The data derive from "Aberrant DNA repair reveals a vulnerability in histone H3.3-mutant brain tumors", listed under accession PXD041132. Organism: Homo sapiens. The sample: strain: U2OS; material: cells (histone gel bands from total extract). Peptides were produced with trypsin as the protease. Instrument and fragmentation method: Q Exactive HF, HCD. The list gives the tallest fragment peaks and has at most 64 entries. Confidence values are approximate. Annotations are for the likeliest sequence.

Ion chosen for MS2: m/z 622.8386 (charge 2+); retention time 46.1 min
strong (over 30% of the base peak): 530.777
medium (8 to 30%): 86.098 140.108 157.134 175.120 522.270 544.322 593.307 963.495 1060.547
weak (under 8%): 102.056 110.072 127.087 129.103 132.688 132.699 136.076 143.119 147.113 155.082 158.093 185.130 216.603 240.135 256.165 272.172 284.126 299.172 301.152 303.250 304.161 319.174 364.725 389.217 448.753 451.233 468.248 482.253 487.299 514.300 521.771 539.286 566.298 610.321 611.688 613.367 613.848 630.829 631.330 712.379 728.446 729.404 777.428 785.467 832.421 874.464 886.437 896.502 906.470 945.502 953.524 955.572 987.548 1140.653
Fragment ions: 86.098 immonium L/I, 102.056 immonium E, 127.087 internal PG-CO, 155.082 internal PG, 157.134 a2, 158.093 y1-NH3, 175.120 y1, 185.130 b2, 256.165 internal K[+56.0262]A, 284.126 internal PGE, 304.161 y2, 389.217 y6 2+, 451.233 y3, 468.248 b5, 482.253 y8 2+, 521.771 y9-H2O 2+, 522.270 y4, 530.777 y9 2+, 539.286 internal PGEK[+56.0262]A, 566.298 y10 2+, 593.307 y5, 610.321 internal PGEK[+56.0262]AA, 777.428 y6, 906.470 y7, 963.495 y8, 1060.547 y9
Likeliest peptide: LAPGEK[+56.0262]AAFER
Assignment confidence: 90%
Modifications: propionylation on K6
Chemical formula: C56H89N15O17
Intensity explained: 69%
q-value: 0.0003
Observed mass: 1243.663 Da